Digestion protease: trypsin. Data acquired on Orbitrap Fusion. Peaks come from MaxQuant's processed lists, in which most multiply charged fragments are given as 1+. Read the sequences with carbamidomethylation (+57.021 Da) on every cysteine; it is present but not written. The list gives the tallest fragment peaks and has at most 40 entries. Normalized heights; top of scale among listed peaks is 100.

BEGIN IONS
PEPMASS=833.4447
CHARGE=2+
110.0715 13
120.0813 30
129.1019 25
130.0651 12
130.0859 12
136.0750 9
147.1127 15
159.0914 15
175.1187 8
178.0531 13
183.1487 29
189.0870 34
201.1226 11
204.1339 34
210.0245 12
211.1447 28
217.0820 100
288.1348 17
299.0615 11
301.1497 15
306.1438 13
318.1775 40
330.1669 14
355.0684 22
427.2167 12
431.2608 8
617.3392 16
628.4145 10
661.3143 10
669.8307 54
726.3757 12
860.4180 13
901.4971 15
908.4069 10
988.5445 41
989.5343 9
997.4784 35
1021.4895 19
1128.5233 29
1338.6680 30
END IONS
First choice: ASFASTISGTDLIVGAR
Assignment confidence: highly likely, 90%
Modified residues: none | Molecular formula: C72H120N20O25 | Matched intensity: 16% | Neutral mass: 1664.875 Da
Assignments: 120.08 imm(F); 175.12 y(1)+; 288.13 b(3)-H2O+; 306.14 b(3)+; 628.41 y(6)+; 901.50 y(9)+; 988.54 y(10)+